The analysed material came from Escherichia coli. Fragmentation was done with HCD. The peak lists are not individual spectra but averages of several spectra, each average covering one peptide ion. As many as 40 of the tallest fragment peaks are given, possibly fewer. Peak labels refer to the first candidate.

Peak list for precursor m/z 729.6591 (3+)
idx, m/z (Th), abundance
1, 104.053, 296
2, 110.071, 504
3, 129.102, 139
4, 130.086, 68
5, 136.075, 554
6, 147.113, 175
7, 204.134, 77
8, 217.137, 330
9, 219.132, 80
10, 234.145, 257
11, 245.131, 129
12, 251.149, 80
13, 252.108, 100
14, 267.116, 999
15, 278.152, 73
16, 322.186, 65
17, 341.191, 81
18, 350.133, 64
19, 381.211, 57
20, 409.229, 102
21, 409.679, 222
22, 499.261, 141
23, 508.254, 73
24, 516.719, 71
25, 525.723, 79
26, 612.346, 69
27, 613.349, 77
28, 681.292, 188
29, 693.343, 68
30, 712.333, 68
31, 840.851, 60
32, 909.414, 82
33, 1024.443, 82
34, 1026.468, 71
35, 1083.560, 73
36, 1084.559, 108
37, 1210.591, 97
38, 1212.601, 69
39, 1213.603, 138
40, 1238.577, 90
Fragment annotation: 147.113 [y1]; 278.152 [y2]; 693.343 [y6]; 909.414 [y8]; 1024.443 [y9]; 1238.577 [y11]; 252.108 [b2]; 681.292 [b6]; 409.679 [b7(2+)]; 525.723 [b9(2+)]; 129.102 [y1-H2O]; 130.086 [y1-NH3]; 516.719 [b9-H2O(2+)]; 104.053 [immonium M]; 110.071 [immonium H]
Likeliest peptide: HNTEAQHMTIDTN[+0.9840]GQMVMK (confident, 99%)
Elemental formula: C88H143N27O32S3 | Residues the ladder does not order: H1-N2, T3-Q6, T12-N13, G14-V17